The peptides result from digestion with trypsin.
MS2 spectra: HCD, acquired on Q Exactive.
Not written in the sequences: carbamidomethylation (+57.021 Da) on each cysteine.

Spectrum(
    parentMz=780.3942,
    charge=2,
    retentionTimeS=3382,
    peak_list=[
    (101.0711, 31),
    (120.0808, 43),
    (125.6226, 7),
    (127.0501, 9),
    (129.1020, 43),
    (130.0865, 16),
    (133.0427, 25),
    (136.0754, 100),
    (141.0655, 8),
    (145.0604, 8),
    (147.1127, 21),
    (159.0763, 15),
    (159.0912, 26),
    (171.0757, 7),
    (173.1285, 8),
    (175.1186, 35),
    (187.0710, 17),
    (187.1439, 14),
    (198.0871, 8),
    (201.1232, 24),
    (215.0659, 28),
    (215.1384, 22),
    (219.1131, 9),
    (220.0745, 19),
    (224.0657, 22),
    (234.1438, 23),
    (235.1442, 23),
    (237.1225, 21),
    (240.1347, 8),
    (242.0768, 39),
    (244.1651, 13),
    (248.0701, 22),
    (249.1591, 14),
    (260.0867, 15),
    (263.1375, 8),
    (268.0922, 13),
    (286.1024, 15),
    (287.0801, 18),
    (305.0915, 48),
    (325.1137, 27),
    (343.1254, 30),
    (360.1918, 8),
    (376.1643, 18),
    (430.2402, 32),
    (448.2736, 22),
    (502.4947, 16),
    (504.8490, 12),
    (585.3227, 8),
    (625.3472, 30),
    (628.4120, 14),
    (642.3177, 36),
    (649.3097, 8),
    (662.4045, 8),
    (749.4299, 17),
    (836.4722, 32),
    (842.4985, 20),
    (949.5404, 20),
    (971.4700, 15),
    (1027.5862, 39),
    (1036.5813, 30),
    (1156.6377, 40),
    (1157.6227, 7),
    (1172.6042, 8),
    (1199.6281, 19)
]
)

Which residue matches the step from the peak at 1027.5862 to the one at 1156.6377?
A difference of 129.0515 is observed; it matches glutamate (E), residue mass 129.0426.

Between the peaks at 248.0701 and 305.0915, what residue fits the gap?
Gap of 57.0214 observed, consistent with residue mass 57.0215 for glycine (G).

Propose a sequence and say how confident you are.
CSGVEGQDVVQLLR [confident]

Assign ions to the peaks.
Imm-Q = 101.0711 | a1 = 133.0427 | y1 = 175.1186 | a2 = 220.0745 | b2 = 248.0701 | b3-H2O = 287.0801 | b3 = 305.0915 | y5 = 628.4120 | y7 = 842.4985 | y9 = 1027.5862 | y10 = 1156.6377

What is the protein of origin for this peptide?
Hexokinase-3 (HK3, P52790, Homo sapiens), residues 190 to 203.

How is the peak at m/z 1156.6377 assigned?
m/z 1156.6377: y10, the last 10 residues (EGQDVVQLLR), charge 1+.

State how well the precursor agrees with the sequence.
Referenced to the computed m/z of 780.3959, the error is -2.2 ppm.

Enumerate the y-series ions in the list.
y1, y5, y7, y9 and y10.